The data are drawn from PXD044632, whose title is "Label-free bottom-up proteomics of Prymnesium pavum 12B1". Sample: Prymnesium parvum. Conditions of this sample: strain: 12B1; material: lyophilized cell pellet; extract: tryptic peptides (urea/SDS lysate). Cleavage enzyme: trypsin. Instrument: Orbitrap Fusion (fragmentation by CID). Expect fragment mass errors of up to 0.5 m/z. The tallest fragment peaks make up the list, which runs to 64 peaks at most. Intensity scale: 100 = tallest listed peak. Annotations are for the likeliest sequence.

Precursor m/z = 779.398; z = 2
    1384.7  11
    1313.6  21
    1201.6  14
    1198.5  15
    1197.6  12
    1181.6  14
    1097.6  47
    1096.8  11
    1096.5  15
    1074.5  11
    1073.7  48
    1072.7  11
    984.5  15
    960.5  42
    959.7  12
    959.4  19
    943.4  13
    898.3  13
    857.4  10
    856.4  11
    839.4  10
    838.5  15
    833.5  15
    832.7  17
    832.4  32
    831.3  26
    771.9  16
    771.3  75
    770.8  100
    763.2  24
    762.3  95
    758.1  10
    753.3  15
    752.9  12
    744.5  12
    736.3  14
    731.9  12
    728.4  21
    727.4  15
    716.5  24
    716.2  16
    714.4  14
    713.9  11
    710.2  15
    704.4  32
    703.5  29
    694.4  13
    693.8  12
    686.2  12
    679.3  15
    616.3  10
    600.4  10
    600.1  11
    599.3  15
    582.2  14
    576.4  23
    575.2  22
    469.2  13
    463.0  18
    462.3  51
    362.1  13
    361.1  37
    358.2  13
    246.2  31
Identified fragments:
y2: 246.2
y3: 361.1
y4: 462.3
y5: 575.2
y6: 703.5
y7: 831.3
y8: 959.4
b4: 358.2
b6: 599.3
b7: 727.4
b10: 1096.5
b11: 1197.6
b5-NH3: 469.2
b6-NH3: 582.2
b7-NH3: 710.2
precursor-H2O²⁺: 770.8
precursor-NH3²⁺: 771.3
y3+i: 362.1
Suggested sequence: ATGQQLQQQLTDAR
Match confidence: 0.99
Close rivals: none found
PTMs: none; Calculated monoisotopic mass: 1556.7907 Da; Order not fixed by the main ion series: A1-Q4, Q5-L6, A13-R14